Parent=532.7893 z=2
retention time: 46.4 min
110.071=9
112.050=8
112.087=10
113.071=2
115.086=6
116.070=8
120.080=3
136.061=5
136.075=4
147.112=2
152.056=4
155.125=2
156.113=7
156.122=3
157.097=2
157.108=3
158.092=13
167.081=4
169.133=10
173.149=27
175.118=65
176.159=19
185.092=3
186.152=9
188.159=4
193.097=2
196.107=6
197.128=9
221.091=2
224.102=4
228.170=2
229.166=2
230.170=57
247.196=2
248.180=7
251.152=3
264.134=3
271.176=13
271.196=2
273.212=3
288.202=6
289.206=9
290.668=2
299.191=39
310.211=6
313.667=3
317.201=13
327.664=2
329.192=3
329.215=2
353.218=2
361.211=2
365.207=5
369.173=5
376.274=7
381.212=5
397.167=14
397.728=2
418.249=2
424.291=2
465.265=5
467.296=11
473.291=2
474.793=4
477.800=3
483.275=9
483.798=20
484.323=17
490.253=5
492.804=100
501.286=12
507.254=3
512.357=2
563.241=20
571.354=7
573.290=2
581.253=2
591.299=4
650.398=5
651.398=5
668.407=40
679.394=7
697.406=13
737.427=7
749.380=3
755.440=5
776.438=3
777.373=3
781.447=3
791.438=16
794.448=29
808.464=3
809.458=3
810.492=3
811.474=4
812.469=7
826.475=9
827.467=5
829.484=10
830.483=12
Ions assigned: 175.118 [y1], 288.202 [y2], 484.323 [y4], 571.354 [y5], 668.407 [y6], 397.167 [b1], 581.253 [b3], 777.373 [b5], 157.108 [y1-H2O], 158.092 [y1-NH3], 271.176 [y2-NH3], 467.296 [y4-NH3], 650.398 [y6-H2O], 483.275 [b3-H3PO4], 563.241 [b3-H2O], 679.394 [b5-H3PO4], 369.173 [a1], 749.380 [a5], 483.798 [p-H3PO4++], 310.211 [internal-PVL], 381.212 [internal-PSPV], 112.087 [imm. R-NH3], 230.170 [cleaved tag]
Proposed sequence: [TMT6plex]-S[Phospho]PSPVLR (0.99)
Intensity explained: 38%
Backbone bonds with an ion: 5 of 6
Observed mass: 1063.564 Da
Order taken from the database: P4-V5

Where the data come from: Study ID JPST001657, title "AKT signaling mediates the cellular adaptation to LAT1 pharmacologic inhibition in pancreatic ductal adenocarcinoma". The specimen is from Homo sapiens. Digestion protease: trypsin. Acquisition instrument: Q Exactive.